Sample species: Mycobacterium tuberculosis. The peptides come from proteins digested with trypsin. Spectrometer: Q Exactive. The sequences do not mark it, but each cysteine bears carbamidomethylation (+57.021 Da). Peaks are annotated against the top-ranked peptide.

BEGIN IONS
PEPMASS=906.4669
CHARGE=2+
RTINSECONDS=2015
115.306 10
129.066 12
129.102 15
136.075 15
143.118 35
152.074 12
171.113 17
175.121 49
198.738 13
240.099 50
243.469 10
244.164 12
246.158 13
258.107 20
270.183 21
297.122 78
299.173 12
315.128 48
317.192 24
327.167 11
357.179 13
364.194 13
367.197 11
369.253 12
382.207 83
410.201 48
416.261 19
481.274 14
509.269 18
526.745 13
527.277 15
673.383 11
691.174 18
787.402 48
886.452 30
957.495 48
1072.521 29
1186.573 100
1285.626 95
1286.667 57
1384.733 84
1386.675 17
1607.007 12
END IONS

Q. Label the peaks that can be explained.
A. 175.121: y1; 246.158: y2; 317.192: y3; 416.261: y4; 787.402: y7; 886.452: y8; 957.495: y9; 1072.521: y10; 1186.573: y11; 1285.626: y12; 1384.733: y13; 258.107: b2; 315.128: b3; 527.277: b5; 240.099: b2-H2O; 297.122: b3-H2O; 410.201: b4-H2O; 509.269: b5-H2O; 143.118: int GI-CO; 171.113: int GI; 299.173: int QGI

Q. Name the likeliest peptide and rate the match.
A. EQGIVVNDAVNEQVAAR, 99%

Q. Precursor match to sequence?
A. theoretical_mz=906.4659; error=+1.1 ppm.